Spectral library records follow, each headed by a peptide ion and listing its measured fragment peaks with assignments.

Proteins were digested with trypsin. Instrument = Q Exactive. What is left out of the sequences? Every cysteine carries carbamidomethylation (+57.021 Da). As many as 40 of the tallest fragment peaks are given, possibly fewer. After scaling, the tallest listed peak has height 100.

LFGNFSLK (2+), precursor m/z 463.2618
103.055 (4)
120.081 (100) <immonium F>
129.102 (9) <y1-H2O+>
130.086 (5) <y1-NH3+>
147.113 (10) <y1+>
172.072 (8) <internal GN>
173.128 (3)
205.098 (2) <internal FG>
233.165 (31) <a2+>
235.108 (3) <internal FS>
240.133 (1)
258.144 (1)
260.197 (7) <y2+>
261.160 (3) <b2+>
262.120 (2) <internal NF>
274.119 (1)
277.119 (4)
319.140 (17) <internal FGN>
330.179 (1)
331.141 (2)
337.151 (2)
347.230 (9) <y3+>
359.027 (1)
361.150 (4)
371.135 (5)
387.203 (2)
388.161 (6)
389.148 (2)
406.171 (5) <internal GNFS>
456.222 (2)
484.217 (2)
490.205 (1)
494.297 (7) <y4+>
501.245 (1)
535.228 (2)
608.343 (1) <y5+>
630.447 (1)
648.327 (1) <y6-NH3+>
665.361 (30) <y6+>
812.433 (15) <y7+>
Probability: 99%

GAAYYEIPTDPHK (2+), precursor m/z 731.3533
101.071 (12) <a2+>
110.071 (18) <immonium H>
129.066 (22) <b2+>
129.102 (24) <y1-H2O+>
130.086 (9) <y1-NH3+>
136.076 (100) <immonium Y>
143.081 (14) <internal AA>
147.112 (11) <y1+>
155.081 (25)
166.060 (13)
199.180 (8)
200.102 (40) <b3+>
207.111 (6)
211.143 (13) <internal IP>
228.133 (6)
235.119 (51) <internal PH>
247.107 (9)
253.128 (10)
256.165 (42)
257.123 (7)
261.155 (17)
284.170 (15) <y2+>
293.112 (16) <internal YE>
299.138 (15)
318.143 (10)
335.172 (6)
363.213 (16) <y3-H2O+>
374.241 (8)
381.223 (94) <y3+>
442.495 (6)
444.243 (6)
676.344 (13) <y6-H2O+>
694.349 (61) <y6+>
807.438 (10) <y7+>
835.427 (10)
906.463 (12)
936.472 (7) <y8+>
1034.530 (6)
1091.544 (42)
1099.534 (12) <y9+>
Probability: 99%

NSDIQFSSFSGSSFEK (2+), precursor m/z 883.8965
174.088 (9) <a2+>
184.072 (8) <b2-H2O+>
201.124 (7)
202.083 (57) <b2+>
257.113 (13)
258.145 (7) <y2-H2O+>
275.124 (15)
276.156 (7) <y2+>
299.099 (13) <b3-H2O+>
300.084 (9) <b3-NH3+>
317.110 (72) <b3+>
369.104 (17)
402.199 (8) <a4+>
415.170 (10)
423.226 (12) <y3+>
430.196 (11) <b4+>
433.182 (9)
446.274 (8)
510.256 (13) <y4+>
597.290 (7) <y5+>
608.317 (6)
654.309 (27) <y6+>
692.362 (6)
741.344 (34) <y7+>
888.413 (34) <y8+>
975.446 (41) <y9+>
993.462 (7)
1044.466 (7) <y10-H2O+>
1062.474 (100) <y10+>
1140.530 (11)
1191.520 (12) <y11-H2O+>
1209.543 (78) <y11+>
1269.583 (8)
1302.572 (9)
1320.580 (54) <y12-NH3+>
1337.595 (27) <y12+>
1339.616 (12)
1560.982 (10)
1561.196 (6)
1748.839 (55)
Probability: 99%

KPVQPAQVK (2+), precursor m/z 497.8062
70.066 (18) <immonium P>
72.082 (21) <immonium V>
84.082 (100) <immonium K-NH3>
101.072 (11) <immonium Q>
101.108 (10) <a1+>
129.103 (62) <y1-H2O+>
130.087 (13) <y1-NH3+>
147.113 (19) <y1+>
151.361 (5)
169.134 (14) <internal PV-CO>
197.130 (6) <internal PV>
199.011 (35)
228.135 (4) <internal VQ>
269.074 (4)
297.157 (18) <internal QPA>
307.214 (10) <b3-H2O+>
325.188 (14) <internal PVQ>
325.224 (3) <b3+>
326.693 (4)
367.699 (5)
396.224 (7) <internal VQPA>
396.683 (7)
398.659 (6)
398.857 (4)
398.881 (8)
436.257 (6) <b4-NH3+>
440.415 (4)
453.284 (5) <b4+>
489.298 (5) <p-NH3++>
542.330 (78) <y5+>
617.435 (6)
621.374 (7) <b6+>
652.380 (8)
653.365 (40) <y6-NH3+>
670.389 (7) <y6+>
732.406 (6) <b7-NH3+>
749.434 (6) <b7+>
769.458 (9) <y7+>
866.510 (64) <y8+>
1000.244 (7)
Probability: 99%